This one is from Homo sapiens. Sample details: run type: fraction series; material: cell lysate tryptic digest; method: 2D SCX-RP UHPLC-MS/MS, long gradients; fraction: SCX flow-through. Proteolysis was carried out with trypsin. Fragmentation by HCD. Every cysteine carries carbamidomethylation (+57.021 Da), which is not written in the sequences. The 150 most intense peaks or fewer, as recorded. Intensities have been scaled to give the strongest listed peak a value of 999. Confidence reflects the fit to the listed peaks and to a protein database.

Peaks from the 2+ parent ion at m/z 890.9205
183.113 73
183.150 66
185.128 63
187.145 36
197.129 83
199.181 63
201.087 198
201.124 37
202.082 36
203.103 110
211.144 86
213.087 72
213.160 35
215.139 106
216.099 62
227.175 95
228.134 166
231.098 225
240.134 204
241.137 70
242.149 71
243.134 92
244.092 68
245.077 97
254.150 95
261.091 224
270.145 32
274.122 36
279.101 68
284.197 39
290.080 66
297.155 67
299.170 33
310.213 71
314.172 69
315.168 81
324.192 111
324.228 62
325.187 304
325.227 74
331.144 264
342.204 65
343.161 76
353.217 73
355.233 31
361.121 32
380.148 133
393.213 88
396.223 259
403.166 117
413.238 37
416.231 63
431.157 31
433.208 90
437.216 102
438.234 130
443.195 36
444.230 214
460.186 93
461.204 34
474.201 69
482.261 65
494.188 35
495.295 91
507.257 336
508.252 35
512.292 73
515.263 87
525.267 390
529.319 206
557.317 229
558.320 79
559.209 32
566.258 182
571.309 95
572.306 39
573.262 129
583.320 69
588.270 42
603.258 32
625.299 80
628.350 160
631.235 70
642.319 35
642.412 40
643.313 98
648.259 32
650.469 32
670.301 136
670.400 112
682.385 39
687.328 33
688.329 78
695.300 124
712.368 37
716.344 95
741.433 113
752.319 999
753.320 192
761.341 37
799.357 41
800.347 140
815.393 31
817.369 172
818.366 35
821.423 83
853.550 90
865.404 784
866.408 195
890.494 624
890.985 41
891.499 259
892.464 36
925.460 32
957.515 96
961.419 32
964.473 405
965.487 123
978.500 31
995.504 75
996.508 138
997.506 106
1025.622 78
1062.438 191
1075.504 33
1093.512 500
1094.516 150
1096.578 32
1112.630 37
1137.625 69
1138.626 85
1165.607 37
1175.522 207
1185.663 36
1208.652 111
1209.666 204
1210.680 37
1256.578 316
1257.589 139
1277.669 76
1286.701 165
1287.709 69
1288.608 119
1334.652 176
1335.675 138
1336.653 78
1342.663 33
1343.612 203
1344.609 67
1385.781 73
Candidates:
1. (-17.03)-QVLNSYEVLGEEFDR	confident
Error: -2.9 ppm
Share of listed intensity explained: 36%
Cleavages seen: 10 of 14
Organism: Homo sapiens
Precursor neutral mass: 1779.826 Da
Labelled peaks: y6 (752.32); y7 (865.40); y9 (1093.51); y8 (964.47); b5 (525.27); b5-H2O (507.26); y10 (1256.58); y11 (1343.61); y7 isotope (866.41); y6 isotope (753.32); y4 (566.26); b7 (817.37); y9 isotope (1094.52); b7-NH3 (800.35); y10 isotope (1257.59); SYE internal (380.15); b4 (438.23); y5 (695.30); b3 (324.19); y3 (437.22); y7++ (433.21); LNS internal (315.17); b6 (688.33); a2 (183.11); LNS-H2O internal (297.16); y11 isotope (1344.61); EVL internal (342.20); b7-H2O (799.36); NSYE internal (494.19); b7 isotope (818.37); y9-H2O (1075.50)